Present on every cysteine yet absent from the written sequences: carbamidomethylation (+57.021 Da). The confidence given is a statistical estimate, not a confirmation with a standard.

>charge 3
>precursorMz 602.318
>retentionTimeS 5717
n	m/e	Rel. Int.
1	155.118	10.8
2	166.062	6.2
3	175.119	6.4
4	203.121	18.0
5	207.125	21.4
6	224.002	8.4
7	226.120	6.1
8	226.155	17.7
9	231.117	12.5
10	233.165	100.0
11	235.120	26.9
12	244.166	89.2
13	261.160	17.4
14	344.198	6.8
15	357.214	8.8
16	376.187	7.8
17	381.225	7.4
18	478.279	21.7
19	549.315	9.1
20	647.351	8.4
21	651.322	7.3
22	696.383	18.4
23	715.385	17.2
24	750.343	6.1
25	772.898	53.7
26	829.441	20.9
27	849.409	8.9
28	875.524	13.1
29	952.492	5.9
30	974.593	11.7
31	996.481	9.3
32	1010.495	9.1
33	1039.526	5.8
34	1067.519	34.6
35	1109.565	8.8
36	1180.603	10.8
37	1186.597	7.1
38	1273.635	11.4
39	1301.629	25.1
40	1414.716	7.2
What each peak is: 207.13 is internal PH-CO, 226.16 is y2-H2O+, 233.17 is a2+, 235.12 is internal PH, 244.17 is y2+, 261.16 is b2+, 376.19 is b3+, 381.23 is y3+, 478.28 is y4+, 549.32 is y5+, 696.38 is y6+, 715.39 is y12++, 772.90 is y13++, 829.44 is y14++, 1010.50 is b8+, 1109.57 is b9+
Likeliest peptide: FLDYLRDSVFAPHPK, very high, 99%
Mods: none
Molecular formula: C86H125N21O22
Calculated mass: 1803.9308 Da
Cleavages seen: 9 of 14
Neutral mass: 1803.932 Da
Residues whose order the peaks leave open: Y4-S8, P14-K15

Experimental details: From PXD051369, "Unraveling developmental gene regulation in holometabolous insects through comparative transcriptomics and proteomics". The sample under study is from Bombyx mori. Conditions of this sample: material: whole animal; time: egg, freshly laid (white); stage: egg. Digestion: trypsin. Recorded with HCD fragmentation (instrument: Orbitrap Exploris 480).